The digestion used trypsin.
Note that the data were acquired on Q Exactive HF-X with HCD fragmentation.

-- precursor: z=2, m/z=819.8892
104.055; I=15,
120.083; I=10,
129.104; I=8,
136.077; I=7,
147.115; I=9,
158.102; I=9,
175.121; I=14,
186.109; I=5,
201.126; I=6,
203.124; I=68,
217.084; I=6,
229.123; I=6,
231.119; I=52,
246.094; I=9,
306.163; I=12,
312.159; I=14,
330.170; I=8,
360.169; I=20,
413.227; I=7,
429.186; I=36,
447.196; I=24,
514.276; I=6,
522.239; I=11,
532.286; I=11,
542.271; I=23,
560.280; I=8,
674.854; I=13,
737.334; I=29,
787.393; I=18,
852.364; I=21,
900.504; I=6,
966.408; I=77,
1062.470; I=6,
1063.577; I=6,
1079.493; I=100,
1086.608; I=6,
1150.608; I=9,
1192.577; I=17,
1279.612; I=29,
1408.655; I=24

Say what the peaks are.
104.055 -> imm(M), 175.121 -> y1, 201.126 -> internal-SI, 203.124 -> a2, 217.084 -> internal-ES, 229.123 -> internal-VE, 231.119 -> b2, 306.163 -> y2, 312.159 -> internal-ESI-18, 330.170 -> internal-ESI, 429.186 -> b4-18, 447.196 -> b4, 522.239 -> y4, 532.286 -> a5, 542.271 -> b5-18, 560.280 -> b5, 737.334 -> y6, 852.364 -> y7, 966.408 -> y8, 1062.470 -> y9-17, 1079.493 -> y9, 1192.577 -> y10, 1279.612 -> y11, 1408.655 -> y12

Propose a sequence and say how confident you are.
* MVESIINDSQSEMR | 99%

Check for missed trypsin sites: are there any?
Zero missed sites.

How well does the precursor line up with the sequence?
From the calculated m/z, 819.8767, an error of +15.2 ppm follows.

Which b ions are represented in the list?
b2, b4 and b5.

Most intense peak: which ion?
The ion y9 accounts for m/z 1079.493: the last 9 residues (INDSQSEMR), charge 1+.